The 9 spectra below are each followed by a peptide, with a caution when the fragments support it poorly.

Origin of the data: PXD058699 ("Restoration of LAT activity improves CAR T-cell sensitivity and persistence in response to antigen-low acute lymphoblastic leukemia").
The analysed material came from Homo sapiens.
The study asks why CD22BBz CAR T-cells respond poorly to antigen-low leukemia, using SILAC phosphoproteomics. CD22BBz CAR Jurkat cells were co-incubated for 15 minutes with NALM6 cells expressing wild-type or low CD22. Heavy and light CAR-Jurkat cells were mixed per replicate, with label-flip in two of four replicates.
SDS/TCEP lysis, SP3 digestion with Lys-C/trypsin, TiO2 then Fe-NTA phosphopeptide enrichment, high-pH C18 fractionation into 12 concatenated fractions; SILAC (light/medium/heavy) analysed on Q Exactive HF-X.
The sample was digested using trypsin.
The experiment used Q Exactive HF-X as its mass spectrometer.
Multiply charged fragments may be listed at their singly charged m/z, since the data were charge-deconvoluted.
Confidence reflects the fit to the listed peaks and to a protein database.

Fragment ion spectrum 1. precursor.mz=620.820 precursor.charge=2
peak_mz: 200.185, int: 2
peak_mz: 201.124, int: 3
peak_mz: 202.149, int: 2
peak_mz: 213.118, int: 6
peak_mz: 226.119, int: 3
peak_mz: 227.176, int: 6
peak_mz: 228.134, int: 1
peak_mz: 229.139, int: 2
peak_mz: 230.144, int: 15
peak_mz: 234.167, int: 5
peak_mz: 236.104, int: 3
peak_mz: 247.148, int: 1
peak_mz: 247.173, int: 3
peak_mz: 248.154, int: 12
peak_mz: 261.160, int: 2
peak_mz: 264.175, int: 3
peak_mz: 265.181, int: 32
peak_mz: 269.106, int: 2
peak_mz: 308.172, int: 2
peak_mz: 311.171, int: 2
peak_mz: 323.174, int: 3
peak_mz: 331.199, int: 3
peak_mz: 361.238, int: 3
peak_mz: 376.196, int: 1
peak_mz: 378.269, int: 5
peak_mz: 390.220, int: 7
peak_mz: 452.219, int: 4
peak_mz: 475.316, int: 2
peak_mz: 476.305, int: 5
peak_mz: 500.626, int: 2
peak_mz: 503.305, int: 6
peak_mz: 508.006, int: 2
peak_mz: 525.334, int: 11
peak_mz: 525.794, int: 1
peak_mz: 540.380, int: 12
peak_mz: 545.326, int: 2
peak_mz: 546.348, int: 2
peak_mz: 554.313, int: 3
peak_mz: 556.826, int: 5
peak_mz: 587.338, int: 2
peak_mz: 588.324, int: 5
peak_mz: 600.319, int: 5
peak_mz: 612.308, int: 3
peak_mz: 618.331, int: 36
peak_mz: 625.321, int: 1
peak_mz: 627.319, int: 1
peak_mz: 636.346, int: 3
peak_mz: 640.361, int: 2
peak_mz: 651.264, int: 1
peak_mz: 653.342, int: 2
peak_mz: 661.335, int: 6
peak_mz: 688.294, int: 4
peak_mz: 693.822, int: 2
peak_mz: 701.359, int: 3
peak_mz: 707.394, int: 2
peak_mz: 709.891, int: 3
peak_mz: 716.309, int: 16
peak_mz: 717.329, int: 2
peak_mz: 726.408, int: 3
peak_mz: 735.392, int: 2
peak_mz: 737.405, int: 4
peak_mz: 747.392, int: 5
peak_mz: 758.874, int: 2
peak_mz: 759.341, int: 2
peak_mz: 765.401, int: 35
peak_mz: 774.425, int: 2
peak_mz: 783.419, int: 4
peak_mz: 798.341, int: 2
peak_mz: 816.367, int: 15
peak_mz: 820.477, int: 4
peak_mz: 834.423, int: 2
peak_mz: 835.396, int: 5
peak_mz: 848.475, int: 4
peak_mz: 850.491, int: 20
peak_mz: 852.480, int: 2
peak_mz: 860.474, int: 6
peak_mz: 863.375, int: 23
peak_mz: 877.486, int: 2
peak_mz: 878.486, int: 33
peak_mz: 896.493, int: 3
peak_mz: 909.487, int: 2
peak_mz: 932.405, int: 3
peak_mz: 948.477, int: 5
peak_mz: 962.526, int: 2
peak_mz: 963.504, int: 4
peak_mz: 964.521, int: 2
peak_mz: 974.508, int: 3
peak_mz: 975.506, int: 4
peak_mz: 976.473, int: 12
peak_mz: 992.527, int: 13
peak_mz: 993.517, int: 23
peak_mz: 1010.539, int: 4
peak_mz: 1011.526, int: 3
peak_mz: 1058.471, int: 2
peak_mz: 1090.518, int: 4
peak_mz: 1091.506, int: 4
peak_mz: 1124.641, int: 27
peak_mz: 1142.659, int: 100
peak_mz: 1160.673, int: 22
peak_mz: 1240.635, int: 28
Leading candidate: R(+6)ASLS(ph)DIFGGK(+4) - 35% / R(+6)ASLS(ph)DIGFGK(+4) - 15% / R(+6)AS(ph)LSDIGFGK(+4) - 5%
Fragment assignments (best match): 234.17: b2, 247.17: y3-H2O, 248.15: y3-NH3, 265.18: y3, 452.22: y8-NH3^2, 503.31: b5-H3PO4, 525.33: y5, 612.31: prec-NH3^2, 618.33: b6-H3PO4, 640.36: y6, 716.31: b6, 878.49: b8-H3PO4, 976.47: b8, 992.53: b10-H3PO4, 1090.52: b10, 1240.64: prec

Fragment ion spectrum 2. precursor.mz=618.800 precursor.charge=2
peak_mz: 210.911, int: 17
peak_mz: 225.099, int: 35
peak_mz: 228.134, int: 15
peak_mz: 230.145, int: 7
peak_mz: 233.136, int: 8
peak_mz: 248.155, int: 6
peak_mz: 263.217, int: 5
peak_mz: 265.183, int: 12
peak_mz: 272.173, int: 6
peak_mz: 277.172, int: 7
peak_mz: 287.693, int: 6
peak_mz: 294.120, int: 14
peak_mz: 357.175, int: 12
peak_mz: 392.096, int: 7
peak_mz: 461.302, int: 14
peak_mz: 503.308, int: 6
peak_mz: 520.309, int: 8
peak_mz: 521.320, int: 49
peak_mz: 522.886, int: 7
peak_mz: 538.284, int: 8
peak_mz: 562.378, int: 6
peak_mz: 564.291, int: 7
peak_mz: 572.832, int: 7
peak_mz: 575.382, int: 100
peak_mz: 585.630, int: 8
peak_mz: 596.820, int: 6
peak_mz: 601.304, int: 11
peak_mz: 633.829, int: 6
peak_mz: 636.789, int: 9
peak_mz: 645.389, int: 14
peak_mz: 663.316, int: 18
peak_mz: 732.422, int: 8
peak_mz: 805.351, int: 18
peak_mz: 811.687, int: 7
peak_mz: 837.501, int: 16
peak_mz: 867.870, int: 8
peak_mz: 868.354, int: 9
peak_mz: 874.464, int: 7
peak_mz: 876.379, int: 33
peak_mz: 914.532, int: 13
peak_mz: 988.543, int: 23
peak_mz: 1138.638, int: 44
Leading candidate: SHS(ph)LSPSPVNK(+4) - 98%
Cleavages seen: 6 of 10
Fragment assignments: 225.10: b2, 248.16: y2-NH3, 265.18: y2, 294.12: b3-H3PO4, 392.10: b3, 461.30: y4, 645.39: y6, 732.42: y7, 914.53: y9-H3PO4

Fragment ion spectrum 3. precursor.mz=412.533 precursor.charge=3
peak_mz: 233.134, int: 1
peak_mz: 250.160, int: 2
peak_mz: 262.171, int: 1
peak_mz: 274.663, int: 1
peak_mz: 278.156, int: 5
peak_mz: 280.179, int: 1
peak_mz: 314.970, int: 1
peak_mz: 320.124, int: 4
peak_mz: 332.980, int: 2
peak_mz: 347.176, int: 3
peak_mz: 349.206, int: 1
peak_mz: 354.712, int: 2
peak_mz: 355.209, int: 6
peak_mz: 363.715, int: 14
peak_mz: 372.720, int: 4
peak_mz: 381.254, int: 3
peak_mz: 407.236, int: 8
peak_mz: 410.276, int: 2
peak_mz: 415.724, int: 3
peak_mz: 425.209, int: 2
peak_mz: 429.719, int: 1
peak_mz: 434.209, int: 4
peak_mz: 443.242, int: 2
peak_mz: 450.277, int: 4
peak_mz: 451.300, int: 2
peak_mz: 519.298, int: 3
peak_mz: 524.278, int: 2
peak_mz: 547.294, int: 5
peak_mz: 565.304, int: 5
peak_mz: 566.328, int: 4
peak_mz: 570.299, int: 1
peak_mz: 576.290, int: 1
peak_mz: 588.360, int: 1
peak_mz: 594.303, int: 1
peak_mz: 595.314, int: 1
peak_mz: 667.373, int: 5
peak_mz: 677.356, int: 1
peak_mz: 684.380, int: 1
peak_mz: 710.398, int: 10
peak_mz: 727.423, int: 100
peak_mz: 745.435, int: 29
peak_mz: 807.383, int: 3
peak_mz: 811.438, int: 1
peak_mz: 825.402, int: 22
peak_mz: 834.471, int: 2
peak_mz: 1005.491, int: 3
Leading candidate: SR(+6)S(ph)K(+4)DEYEK(+4) - 85%
Cleavages seen: 3 of 8
Fragment assignments: 233.13: b2-NH3, 250.16: b2, 262.17: y2-H2O, 280.18: y2, 429.72: b7-H3PO4^2, 443.24: y3, 451.30: b4-H3PO4, 566.33: b5-H3PO4

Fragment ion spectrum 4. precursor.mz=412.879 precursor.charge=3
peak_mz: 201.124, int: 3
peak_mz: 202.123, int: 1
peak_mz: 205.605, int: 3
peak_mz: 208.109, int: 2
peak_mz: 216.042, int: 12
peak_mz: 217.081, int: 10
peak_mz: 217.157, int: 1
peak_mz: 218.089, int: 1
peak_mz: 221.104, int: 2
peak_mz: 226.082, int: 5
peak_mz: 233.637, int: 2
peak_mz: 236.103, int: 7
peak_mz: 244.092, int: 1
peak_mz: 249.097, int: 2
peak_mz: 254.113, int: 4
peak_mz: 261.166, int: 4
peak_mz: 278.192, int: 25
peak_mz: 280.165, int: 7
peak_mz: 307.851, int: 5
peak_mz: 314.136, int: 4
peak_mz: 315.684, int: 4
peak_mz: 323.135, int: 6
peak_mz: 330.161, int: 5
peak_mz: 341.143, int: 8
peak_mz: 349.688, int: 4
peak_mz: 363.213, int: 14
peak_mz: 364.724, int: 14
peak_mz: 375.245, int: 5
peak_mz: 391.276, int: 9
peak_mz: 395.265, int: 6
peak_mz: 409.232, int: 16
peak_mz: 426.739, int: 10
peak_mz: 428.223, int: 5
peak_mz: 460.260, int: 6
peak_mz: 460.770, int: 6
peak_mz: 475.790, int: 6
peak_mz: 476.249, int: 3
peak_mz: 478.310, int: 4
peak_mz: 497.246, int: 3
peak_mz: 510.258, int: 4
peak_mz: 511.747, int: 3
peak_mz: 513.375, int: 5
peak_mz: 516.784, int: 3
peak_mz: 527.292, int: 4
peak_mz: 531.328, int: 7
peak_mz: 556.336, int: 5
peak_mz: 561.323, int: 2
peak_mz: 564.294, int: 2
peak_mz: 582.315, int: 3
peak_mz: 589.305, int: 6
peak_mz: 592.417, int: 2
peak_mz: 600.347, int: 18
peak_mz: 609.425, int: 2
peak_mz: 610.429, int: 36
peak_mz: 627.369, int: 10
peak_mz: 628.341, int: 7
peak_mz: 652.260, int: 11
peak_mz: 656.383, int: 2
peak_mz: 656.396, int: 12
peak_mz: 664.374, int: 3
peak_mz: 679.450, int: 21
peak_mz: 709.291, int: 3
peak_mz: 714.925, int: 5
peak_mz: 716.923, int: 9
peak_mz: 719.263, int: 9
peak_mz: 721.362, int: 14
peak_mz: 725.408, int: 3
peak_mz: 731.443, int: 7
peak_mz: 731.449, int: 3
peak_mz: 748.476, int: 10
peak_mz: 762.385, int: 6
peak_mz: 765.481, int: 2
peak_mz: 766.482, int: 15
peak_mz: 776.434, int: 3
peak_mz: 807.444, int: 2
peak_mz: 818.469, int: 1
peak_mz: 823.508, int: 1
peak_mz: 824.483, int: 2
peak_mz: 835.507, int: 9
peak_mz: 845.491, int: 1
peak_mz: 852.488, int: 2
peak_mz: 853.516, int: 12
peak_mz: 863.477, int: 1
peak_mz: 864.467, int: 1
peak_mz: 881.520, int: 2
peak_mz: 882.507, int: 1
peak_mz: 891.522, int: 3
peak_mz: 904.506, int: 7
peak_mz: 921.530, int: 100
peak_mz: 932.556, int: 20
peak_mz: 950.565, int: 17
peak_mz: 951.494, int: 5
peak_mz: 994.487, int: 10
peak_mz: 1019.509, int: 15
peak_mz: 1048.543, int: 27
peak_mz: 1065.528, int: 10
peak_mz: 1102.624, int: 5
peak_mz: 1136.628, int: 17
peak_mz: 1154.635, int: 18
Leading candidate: STPSSS(ph)PSLR(+6)K(+4) - 95%
Cleavages seen: 5 of 10
Fragment assignments: 475.79: y9-H3PO4^2, 476.25: y8^2, 513.38: y4, 592.42: y5-H2O, 610.43: y5, 679.45: y6-H3PO4, 766.48: y7-H3PO4, 853.52: y8-H3PO4, 864.47: y7, 950.57: y9-H3PO4, 951.49: y8, 1048.54: y9

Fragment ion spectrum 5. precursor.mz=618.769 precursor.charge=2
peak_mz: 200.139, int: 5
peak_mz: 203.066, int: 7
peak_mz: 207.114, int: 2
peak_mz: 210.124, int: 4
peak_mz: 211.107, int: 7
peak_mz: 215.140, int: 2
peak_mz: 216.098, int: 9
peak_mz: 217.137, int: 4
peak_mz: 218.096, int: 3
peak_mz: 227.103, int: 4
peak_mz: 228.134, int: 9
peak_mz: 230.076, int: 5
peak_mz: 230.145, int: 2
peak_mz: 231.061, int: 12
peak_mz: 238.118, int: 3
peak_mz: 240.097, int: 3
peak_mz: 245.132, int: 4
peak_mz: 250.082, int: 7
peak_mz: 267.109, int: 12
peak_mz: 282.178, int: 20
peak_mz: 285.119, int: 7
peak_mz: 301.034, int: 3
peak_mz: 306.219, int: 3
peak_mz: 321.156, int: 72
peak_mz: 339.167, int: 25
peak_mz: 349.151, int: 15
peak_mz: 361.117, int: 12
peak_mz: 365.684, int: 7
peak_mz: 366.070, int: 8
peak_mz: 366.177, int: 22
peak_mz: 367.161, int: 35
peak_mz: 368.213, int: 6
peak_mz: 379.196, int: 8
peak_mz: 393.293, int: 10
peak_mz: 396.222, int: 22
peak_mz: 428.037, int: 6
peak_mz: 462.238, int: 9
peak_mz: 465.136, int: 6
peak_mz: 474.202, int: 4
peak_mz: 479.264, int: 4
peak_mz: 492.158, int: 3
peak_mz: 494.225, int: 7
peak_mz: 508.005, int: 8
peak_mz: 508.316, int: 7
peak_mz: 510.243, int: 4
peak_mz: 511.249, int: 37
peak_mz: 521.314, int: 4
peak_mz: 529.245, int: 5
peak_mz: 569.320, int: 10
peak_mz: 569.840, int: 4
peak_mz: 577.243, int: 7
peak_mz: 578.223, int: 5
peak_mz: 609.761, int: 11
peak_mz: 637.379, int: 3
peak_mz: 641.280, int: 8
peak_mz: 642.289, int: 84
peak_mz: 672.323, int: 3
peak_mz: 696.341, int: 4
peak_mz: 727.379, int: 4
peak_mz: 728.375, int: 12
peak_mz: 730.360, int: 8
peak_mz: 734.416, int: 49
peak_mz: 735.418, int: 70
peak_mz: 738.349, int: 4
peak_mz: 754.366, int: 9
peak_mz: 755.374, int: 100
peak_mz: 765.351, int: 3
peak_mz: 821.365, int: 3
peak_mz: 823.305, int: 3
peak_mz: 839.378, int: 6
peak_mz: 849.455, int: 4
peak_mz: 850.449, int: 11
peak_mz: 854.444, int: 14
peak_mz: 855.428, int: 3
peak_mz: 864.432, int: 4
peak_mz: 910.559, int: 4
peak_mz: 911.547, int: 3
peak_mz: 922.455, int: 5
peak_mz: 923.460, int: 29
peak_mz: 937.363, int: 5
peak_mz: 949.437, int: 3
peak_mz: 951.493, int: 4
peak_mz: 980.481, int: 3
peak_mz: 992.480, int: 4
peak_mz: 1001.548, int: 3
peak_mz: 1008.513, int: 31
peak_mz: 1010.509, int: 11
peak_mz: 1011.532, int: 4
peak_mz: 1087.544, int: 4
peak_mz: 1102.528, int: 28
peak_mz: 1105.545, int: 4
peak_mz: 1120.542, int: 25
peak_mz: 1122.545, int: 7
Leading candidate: QSS(ph)VLMDNMK(+4) - 95%
Cleavages seen: 7 of 9
Fragment assignments: 216.10: b2, 282.18: y2, 285.12: b3-H3PO4, 361.12: int MDN, 366.07: b3-NH3, 379.20: y3-NH3, 396.22: y3, 462.24: y8-H3PO4^2, 465.14: b4-NH3, 474.20: int LMDN, 492.16: int MDNM, 494.23: y4-NH3, 511.25: y4, 577.24: b5-H2O, 578.22: b5-NH3, 609.76: prec-H2O^2, 642.29: y5, 738.35: y6-NH3, 755.37: y6, 823.31: b7-H2O, 854.44: y7, 923.46: y8-H3PO4

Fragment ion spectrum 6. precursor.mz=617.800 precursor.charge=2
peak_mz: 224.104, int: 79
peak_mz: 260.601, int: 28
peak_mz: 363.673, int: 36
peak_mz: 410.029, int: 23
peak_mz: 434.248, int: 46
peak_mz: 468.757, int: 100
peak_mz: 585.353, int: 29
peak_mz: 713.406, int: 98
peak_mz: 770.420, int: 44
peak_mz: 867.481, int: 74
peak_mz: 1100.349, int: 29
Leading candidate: SLS(ph)PGGAALGYR(+6) - 85%
Cleavages seen: 4 of 11
Fragment assignments: 434.25: y9^2, 468.76: y10-H3PO4^2, 585.35: y5, 713.41: y7, 770.42: y8, 867.48: y9

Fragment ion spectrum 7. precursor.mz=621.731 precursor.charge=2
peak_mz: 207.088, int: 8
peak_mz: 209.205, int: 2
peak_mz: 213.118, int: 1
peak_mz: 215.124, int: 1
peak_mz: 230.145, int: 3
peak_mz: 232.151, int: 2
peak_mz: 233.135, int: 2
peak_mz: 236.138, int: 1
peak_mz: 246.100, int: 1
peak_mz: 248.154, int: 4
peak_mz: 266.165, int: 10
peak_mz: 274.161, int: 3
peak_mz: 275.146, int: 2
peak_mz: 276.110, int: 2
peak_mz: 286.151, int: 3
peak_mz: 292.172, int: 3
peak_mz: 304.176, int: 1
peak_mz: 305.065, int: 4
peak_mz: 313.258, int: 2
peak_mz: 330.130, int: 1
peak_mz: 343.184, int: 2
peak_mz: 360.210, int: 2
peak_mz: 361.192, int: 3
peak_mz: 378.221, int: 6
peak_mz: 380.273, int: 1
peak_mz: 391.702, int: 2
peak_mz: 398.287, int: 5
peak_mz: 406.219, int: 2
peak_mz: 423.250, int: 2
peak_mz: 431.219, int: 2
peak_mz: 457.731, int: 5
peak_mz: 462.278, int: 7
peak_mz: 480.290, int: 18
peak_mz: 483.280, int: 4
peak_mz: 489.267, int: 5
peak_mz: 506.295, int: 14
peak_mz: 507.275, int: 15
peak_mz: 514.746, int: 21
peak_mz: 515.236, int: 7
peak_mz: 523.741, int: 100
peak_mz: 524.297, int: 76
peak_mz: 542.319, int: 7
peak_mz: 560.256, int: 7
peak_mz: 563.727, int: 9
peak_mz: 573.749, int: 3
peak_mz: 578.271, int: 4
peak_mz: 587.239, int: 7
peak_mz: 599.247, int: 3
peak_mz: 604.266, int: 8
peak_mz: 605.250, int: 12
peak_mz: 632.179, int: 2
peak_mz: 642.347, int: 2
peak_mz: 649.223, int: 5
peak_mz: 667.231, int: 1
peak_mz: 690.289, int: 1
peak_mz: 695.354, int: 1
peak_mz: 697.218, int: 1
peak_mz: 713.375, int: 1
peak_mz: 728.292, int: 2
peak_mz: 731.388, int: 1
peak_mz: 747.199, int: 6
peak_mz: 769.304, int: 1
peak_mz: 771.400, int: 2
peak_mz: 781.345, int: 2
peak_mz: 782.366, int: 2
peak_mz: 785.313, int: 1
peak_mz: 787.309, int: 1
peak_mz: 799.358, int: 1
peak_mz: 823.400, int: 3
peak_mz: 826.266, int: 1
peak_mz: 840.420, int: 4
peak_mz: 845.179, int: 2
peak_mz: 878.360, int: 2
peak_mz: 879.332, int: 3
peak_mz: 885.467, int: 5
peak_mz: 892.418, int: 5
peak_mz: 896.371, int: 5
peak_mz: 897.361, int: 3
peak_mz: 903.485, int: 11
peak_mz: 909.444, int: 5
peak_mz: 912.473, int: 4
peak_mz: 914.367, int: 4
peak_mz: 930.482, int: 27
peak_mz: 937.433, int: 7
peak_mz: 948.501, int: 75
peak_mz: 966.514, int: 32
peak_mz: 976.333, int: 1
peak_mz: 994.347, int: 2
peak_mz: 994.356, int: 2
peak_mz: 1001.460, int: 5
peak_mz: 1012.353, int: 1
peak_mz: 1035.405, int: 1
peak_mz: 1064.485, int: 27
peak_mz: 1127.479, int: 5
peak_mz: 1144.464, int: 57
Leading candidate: HS(ph)S(ph)EEDK(+4)DK(+4) - 90%
Cleavages seen: 4 of 8
Fragment assignments: 207.09: b2-H3PO4, 248.15: y2-H2O, 266.17: y2, 305.07: b2, 380.27: y3-H2O, 398.29: y3, 632.18: b5-H3PO4, 747.20: b6-H3PO4, 771.40: y6, 840.42: y7-H3PO4, 845.18: b6, 994.35: b8-H3PO4

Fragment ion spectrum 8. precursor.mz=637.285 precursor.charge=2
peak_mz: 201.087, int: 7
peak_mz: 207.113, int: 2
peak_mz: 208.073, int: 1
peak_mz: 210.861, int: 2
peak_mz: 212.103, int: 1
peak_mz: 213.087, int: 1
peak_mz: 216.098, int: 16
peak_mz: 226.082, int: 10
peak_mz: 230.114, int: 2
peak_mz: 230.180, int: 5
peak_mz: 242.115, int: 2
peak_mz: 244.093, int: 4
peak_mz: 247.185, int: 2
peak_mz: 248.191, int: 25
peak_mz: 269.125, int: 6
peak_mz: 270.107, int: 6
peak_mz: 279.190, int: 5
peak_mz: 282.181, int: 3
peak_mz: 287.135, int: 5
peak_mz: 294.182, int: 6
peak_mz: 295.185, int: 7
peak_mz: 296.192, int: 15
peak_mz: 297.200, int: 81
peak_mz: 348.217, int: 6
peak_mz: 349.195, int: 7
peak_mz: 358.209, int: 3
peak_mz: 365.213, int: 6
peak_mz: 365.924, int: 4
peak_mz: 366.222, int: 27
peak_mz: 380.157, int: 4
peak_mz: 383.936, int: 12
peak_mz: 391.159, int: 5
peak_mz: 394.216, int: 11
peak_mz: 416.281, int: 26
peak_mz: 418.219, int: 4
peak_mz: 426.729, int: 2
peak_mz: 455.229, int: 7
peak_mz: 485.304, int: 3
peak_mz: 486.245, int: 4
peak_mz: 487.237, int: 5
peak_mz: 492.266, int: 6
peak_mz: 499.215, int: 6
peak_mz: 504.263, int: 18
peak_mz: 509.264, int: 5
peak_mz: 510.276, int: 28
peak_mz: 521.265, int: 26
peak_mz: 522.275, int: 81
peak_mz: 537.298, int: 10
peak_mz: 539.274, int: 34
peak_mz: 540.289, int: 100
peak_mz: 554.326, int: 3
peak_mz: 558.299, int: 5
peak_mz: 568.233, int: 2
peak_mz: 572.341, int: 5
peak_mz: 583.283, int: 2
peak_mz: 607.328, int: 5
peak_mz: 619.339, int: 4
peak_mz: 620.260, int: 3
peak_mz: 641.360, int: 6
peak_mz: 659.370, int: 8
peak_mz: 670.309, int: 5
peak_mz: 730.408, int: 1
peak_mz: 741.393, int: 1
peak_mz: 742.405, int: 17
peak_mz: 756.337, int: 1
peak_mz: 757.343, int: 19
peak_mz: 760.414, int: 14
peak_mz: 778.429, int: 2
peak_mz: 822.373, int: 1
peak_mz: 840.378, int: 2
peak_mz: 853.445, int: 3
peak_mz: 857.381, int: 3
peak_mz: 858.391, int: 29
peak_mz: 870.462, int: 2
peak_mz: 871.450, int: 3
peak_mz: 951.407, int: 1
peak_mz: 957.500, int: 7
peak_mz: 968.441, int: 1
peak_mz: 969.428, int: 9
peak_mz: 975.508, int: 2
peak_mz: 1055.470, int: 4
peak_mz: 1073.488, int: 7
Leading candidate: EASQTSSS(ph)PAPK(+4) - 95%
Cleavages seen: 7 of 11
Fragment assignments: 201.09: b2, 230.18: y2-H2O, 248.19: y2, 269.13: int ASQ-H2O, 270.11: b3-H2O, 287.14: int ASQ, 416.28: y4, 485.30: y5-H3PO4, 499.22: b5-H2O, 583.28: y5, 659.37: y7-H3PO4, 670.31: y6, 757.34: y7, 760.41: y8-H3PO4, 840.38: y8-H2O, 858.39: y8, 968.44: y9-H2O, 969.43: y9-NH3, 975.51: y10-H3PO4, 1055.47: y10-H2O, 1073.49: y10

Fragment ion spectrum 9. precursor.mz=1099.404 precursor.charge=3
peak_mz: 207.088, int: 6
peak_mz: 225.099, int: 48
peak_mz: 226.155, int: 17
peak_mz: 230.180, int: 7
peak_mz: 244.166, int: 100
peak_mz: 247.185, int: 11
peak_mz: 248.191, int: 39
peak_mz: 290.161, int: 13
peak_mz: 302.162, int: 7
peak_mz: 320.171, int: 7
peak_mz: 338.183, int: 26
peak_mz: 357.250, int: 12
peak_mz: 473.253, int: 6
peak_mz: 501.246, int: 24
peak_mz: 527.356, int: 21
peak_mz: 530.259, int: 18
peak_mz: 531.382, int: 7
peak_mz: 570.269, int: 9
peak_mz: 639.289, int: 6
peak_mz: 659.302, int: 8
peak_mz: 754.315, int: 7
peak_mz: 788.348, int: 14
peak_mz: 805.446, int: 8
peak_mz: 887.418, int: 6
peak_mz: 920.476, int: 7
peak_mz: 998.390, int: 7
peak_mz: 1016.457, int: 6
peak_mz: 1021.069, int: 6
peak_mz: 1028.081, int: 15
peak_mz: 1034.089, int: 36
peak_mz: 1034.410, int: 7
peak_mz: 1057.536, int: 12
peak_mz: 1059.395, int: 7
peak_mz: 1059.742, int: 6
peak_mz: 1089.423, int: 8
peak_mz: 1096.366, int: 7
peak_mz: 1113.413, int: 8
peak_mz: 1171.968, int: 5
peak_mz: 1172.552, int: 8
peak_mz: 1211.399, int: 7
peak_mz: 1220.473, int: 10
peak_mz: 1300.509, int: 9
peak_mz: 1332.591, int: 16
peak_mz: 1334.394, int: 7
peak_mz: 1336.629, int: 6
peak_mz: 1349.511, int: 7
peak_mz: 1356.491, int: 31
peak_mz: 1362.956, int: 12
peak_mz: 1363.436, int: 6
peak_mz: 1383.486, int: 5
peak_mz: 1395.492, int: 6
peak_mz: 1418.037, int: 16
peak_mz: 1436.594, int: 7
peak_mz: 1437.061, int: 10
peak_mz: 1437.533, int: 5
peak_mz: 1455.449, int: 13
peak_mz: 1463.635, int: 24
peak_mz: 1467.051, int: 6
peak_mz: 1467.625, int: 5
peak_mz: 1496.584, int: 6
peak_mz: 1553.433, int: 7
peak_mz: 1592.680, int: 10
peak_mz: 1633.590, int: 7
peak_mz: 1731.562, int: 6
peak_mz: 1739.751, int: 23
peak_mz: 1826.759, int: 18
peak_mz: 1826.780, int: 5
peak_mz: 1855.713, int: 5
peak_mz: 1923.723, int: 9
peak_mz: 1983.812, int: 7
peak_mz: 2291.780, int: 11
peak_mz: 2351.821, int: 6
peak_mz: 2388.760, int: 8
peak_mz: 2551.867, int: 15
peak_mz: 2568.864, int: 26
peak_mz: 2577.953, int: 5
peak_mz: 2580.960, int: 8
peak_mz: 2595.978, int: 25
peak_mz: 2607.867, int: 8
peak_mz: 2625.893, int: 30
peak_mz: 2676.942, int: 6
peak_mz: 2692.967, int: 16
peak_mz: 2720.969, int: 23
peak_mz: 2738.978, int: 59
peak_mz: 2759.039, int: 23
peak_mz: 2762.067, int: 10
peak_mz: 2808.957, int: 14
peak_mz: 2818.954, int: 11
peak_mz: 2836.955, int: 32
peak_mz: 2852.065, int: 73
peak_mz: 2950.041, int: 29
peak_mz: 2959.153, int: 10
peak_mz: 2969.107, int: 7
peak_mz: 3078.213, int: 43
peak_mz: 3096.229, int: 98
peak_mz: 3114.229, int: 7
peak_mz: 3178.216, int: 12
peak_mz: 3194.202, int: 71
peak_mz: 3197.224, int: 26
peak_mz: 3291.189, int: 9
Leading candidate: HSIYS[+79.9663]SDEDDEDFEM[+15.9949]C[+125.0477]DHDYDGLLPK - 45% / HSIYSS[+79.9663]DEDDEDFEM[+15.9949]C[+125.0477]DHDYDGLLPK - 45%
Fragment assignments (best match): 207.09: b2-H2O, 225.10: b2, 226.16: y2-H2O, 244.17: y2, 320.17: b3-H2O, 338.18: b3, 357.25: y3, 473.25: a4, 501.25: b4, 527.36: y5, 570.27: b5-H3PO4, 805.45: y7, 920.48: y8, 1057.54: y9, 1096.37: b9-H2O, 1172.55: y10, 1211.40: b10-H2O, 1349.51: y22-H3PO4^2, 1455.45: b12-H2O, 1731.56: b14-H2O